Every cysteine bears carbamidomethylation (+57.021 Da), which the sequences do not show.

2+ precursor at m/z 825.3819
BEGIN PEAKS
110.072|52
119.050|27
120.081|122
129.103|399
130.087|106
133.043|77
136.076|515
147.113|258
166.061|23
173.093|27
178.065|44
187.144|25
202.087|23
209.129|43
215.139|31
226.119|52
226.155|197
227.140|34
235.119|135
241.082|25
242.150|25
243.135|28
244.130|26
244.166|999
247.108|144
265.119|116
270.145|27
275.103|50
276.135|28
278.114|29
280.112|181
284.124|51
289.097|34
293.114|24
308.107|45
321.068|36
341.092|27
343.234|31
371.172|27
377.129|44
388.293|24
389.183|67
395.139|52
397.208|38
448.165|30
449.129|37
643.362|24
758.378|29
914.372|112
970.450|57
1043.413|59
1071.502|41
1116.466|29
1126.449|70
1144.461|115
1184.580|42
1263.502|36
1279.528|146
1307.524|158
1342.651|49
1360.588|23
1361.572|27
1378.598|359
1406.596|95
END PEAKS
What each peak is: 147.113: y_1 +K | 244.166: y_2 +P | 321.068: b_2 +CC | 449.129: b_3 +Q | 1406.596: b_12 | 129.103: y_1-H2O | 130.087: y_1-NH3 | 226.155: y_2-H2O | 227.140: y_2-NH3 | 133.043: a_1 | 1378.598: a_12 | 289.097: int. GAC
Call: CCQAEDKGACLLPK - 25%; other - 75%
Precursor neutral mass: 1648.749 Da

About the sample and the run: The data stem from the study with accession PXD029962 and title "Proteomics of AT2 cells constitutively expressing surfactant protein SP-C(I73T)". In terms of species, the sample is from Mus musculus. The protease here was trypsin. Spectra were recorded on Q Exactive HF using HCD fragmentation.